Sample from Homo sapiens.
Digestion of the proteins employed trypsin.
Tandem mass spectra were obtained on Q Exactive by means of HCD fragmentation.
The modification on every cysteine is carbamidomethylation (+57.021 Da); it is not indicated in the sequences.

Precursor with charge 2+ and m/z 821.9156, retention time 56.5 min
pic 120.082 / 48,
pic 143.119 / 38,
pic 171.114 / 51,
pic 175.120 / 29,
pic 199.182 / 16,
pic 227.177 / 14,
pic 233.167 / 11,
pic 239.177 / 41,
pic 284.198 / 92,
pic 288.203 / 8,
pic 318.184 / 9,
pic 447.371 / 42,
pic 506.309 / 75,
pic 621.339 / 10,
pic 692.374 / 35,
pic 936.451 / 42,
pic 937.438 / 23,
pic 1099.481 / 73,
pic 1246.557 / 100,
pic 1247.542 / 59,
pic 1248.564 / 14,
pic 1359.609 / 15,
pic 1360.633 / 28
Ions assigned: 1246.557 y10; 284.198 b3; 506.309 y4; 1099.481 y9; 171.114 b2; 120.082 F immonium; 936.451 y8; 143.119 a2; 692.374 y6; 175.120 y1; 199.182 internal LL-CO; 1359.609 y11; 227.177 internal LL; 621.339 y5; 288.203 y2
Likeliest peptide: GLLLFM[Dioxidation]DEADAFLR [90%]
Mods: dioxidation on M6
Explained intensity: 74%
Bonds covered: 10 of 13
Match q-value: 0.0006
Taxon: Homo sapiens